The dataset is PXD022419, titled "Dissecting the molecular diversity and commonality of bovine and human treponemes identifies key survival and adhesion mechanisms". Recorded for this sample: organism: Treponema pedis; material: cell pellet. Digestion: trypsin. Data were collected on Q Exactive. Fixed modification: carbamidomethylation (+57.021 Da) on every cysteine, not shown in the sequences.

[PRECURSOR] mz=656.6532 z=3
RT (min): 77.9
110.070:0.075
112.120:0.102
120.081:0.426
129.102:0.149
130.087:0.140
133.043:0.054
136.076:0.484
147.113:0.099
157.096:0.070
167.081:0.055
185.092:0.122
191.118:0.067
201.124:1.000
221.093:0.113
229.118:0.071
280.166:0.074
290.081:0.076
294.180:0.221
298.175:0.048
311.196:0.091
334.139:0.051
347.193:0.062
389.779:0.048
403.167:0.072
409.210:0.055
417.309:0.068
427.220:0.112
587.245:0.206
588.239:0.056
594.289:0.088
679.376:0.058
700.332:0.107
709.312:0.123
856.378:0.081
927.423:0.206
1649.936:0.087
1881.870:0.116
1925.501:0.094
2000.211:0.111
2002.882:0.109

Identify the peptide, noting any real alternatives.
DIPSLECIIAFDNADFK
Posterior probability: 99%

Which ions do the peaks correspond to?
147.11  y1
294.18  y2
409.21  y3
594.29  y5
709.31  y6
856.38  y7
927.42  y8
229.12  b2
129.10  y1-H2O
130.09  y1-NH3
201.12  a2
298.18  a3
157.10  int PS-CO
167.08  int PS-H2O
185.09  int PS
290.08  int EC
334.14  int AFD
403.17  int LEC
427.22  int PSLE
587.25  int PSLEC
700.33  int PSLECI
120.08  F immonium
133.04  C(cam) immonium

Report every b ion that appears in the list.
b2.

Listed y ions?
y1, y2, y3, y5, y6, y7 and y8.